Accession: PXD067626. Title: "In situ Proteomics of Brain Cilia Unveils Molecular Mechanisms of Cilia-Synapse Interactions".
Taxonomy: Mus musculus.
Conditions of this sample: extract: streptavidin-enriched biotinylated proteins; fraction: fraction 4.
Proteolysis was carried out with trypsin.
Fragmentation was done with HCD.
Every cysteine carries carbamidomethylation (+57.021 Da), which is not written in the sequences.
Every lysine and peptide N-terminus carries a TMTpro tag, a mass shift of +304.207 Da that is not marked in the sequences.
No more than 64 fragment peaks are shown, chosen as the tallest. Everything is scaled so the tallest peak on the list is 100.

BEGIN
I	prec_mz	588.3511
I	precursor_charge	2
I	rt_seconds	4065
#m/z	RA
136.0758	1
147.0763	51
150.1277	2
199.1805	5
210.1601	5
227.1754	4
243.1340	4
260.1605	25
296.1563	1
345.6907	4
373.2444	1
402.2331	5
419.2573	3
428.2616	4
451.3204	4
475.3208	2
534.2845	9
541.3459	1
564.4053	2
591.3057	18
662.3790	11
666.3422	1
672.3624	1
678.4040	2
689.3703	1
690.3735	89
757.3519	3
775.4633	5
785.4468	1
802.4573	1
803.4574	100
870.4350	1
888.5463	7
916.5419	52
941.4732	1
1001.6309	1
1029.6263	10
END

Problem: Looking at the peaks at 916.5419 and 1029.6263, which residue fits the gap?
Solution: The gap comes to 113.0844. The residue that fits is leucine or isoleucine (L/I), residue mass 113.0841.

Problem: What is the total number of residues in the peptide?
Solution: Residues: 8.

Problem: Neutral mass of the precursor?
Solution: With 1.00728 as the proton mass, (m/z − 1.00728) × 2 = 1174.688 Da.

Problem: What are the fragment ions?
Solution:
- 803.4574: b5+
- 690.3735: b4+
- 916.5419: b6+
- 147.0763: y1+
- 260.1605: y2+
- 591.3057: b3+
- 662.3790: a4+
- 1029.6263: b7+
- 534.2845: b2+
- 888.5463: a6+
- 775.4633: a5+
- 199.1805: int LL-CO
- 227.1754: int LL
- 243.1340: y2-NH3+
- 419.2573: b1+
- 785.4468: b5-H2O+
- 1001.6309: a7+
- 373.2444: y3+
- 672.3624: b4-H2O+

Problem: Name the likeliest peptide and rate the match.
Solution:
  NDGVLLLQ	very high

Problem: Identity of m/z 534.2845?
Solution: The ion b2+ gives the peak at m/z 534.2845; it corresponds to the first 2 residues (ND), charge 1+.

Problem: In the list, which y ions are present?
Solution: y1, y2 and y3.

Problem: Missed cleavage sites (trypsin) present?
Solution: No missed cleavages.